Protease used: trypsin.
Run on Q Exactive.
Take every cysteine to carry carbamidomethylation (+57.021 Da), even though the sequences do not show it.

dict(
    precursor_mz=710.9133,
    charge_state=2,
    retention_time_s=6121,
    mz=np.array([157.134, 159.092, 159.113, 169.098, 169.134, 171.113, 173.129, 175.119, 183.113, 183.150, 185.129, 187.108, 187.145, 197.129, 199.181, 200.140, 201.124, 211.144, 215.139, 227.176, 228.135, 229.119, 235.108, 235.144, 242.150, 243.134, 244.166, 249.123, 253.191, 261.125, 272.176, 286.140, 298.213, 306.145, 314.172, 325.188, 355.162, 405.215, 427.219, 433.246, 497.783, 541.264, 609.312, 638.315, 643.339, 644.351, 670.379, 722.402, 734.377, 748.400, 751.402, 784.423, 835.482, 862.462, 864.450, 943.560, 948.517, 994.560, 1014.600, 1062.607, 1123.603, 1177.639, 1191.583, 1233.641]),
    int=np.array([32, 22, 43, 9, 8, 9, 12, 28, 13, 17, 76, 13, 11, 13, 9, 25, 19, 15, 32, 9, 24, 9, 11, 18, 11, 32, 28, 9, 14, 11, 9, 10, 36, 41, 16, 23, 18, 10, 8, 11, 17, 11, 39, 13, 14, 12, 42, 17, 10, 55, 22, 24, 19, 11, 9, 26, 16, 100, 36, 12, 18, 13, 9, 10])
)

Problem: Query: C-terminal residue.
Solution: That is lysine (K).

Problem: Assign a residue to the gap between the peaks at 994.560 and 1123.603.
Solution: The gap equals 129.043 and corresponds to glutamate (E), which has a residue mass of 129.043.

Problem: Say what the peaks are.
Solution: 244.166 y2+ +PK | 670.379 y6+ | 784.423 y7+ +N | 994.560 y9+ +PL | 497.783 y9++ | 1123.603 y10+ +E | 185.129 b2+ +LA | 298.213 b3+ +I | 1177.639 b11+ | 157.134 a2+ | 314.172 AIE internal | 325.188 PLN internal | 427.219 PSEL internal | 638.315 PLNPSE internal

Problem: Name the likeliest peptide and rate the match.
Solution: {"LAIEPLNPSELPK": "98%"}